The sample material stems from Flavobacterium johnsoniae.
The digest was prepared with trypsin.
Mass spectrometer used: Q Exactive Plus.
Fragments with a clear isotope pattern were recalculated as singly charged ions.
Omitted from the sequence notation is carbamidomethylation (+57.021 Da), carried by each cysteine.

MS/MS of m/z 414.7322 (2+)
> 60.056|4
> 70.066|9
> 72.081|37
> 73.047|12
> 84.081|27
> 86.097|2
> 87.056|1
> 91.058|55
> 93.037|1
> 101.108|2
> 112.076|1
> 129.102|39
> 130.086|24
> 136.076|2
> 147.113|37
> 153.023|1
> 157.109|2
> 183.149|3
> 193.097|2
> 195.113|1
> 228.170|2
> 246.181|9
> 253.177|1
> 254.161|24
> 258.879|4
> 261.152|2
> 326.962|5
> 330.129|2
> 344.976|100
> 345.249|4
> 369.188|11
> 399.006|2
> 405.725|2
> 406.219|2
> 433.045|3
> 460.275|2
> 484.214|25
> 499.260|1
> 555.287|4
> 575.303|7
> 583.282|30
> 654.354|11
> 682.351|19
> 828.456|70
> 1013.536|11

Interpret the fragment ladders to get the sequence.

Precursor m/z 414.7322 at 2+ works out to 827.450 Da neutral mass.

With water plus a proton (19.018) as the starting point, the y ladder from the C-terminus reads:
y1 147.113: +128.095 = K
y2 246.181: +99.068 = V
y3 345.249: +99.068 = V
y4 460.275: +115.026 = D
y5 575.303: +115.028 = maybe D
From the end of the y ladder to the whole peptide (MH+): 253.15 = a gap, perhaps P + R

From a start of one proton (1.007), the b ions read from the N-terminal end:
b2 254.161: +253.154 = a gap, perhaps P + R
b3 369.188: +115.027 = maybe D
b4 484.214: +115.026 = D
b5 583.282: +99.068 = V
b6 682.351: +99.069 = V
MH+ - H2O - last b ion: 128.10 = K

Combined: [gap 253.154][gap 115.027]DVVK. These steps give only the mass of each gap.

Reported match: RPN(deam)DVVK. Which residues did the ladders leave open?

RP weighs 253.154, for the gap of 253.154.
N(deam) weighs 115.027, for the gap of 115.027.
Calculated mass 827.450 Da; observed 827.450 Da.

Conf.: 0.99
Marked peaks:
| m/z | ion |
|---|---|
| 70.066 | imm(P) |
| 72.081 | imm(V) |
| 84.081 | imm(K-NH3) |
| 101.108 | imm(K) |
| 129.102 | y1-H2O |
| 130.086 | y1-NH3 |
| 147.113 | y1 |
| 228.170 | y2-H2O |
| 246.181 | y2 |
| 254.161 | b2 |
| 330.129 | int N(deam)DV |
| 345.249 | y3 |
| 369.188 | b3 |
| 405.725 | precursor-H2O²⁺ |
| 406.219 | precursor-NH3²⁺ |
| 460.275 | y4 |
| 484.214 | b4 |
| 555.287 | a5 |
| 575.303 | y5 |
| 583.282 | b5 |
| 654.354 | a6 |
| 682.351 | b6 |
| 828.456 | precursor |